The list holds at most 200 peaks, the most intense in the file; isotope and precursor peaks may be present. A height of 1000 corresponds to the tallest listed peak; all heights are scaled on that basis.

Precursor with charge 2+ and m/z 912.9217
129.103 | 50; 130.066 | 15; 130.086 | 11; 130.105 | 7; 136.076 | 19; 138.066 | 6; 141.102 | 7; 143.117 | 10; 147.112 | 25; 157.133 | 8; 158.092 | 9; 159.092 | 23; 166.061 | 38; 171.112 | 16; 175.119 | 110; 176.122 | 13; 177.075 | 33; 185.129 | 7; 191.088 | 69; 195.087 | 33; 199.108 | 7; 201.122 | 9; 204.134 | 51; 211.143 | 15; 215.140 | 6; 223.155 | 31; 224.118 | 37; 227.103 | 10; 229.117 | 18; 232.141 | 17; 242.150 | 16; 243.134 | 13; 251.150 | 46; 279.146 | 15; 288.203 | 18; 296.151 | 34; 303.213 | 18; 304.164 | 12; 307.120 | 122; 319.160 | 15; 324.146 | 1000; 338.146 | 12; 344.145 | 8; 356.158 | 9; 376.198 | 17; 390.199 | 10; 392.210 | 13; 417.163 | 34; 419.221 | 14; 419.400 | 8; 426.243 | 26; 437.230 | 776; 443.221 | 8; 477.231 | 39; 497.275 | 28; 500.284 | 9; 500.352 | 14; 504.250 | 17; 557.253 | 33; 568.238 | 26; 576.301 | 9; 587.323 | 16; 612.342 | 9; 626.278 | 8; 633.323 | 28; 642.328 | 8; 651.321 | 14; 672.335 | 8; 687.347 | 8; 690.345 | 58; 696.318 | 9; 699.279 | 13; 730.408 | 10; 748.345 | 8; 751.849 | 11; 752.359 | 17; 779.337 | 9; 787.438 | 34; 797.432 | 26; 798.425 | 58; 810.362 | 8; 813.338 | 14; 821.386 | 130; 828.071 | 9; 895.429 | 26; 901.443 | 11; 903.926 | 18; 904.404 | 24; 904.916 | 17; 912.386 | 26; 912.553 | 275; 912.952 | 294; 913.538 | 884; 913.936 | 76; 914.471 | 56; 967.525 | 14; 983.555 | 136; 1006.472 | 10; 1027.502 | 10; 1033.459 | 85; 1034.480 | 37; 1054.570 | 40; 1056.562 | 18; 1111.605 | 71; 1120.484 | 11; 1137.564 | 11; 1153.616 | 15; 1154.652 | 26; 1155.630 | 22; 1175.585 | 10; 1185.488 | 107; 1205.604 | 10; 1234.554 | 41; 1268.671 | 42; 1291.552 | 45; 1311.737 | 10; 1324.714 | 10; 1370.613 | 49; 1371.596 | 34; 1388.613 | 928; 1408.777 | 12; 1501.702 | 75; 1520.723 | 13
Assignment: WHIPGGGSPDMGGVSADGK
Posterior probability: 0.99
Modified residues: none; Elemental formula: C78H117N23O26S; Monoisotopic mass: 1823.8261 Da; Share of listed intensity explained: 51%; Backbone bonds with an ion: 15 of 18; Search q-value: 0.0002; Organism: Streptomyces rimosus; Measured neutral mass: 1823.829 Da; Order not shown by the fragments: W1-H2, P9-D10
Fragment ions: 129.10 -> y1-H2O | 130.09 -> y1-NH3 | 130.11 -> y1-H2O isotope | 147.11 -> y1 | 159.09 -> immonium W | 204.13 -> y2 | 211.14 -> int(IP) | 223.16 -> int(HI-CO) | 251.15 -> int(HI) | 296.15 -> a2 | 319.16 -> y3 | 324.15 -> b2 | 356.16 -> int(PGGGS) | 390.20 -> y4 | 419.22 -> b3-H2O | 437.23 -> b3 | 477.23 -> y5 | 576.30 -> y6 | 633.32 -> y7 | 672.34 -> y8-H2O | 687.35 -> b7-H2O | 690.35 -> y8 | 821.39 -> y9 | 903.93 -> parent-H2O++ | 904.40 -> parent-NH3++ | 1033.46 -> y11 | 1120.48 -> y12 | 1234.55 -> y14 | 1291.55 -> y15 | 1370.61 -> y16-H2O | 1371.60 -> y16-NH3 | 1388.61 -> y16 | 1501.70 -> y17

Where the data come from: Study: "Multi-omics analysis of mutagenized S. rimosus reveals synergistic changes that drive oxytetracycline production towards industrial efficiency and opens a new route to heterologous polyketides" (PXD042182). The sample was obtained from Streptomyces rimosus subsp. rimosus. Experimental condition: material: cells. Enzyme: trypsin. MS/MS acquired on Q Exactive HF. Note that fragments of known charge are reported as if singly charged.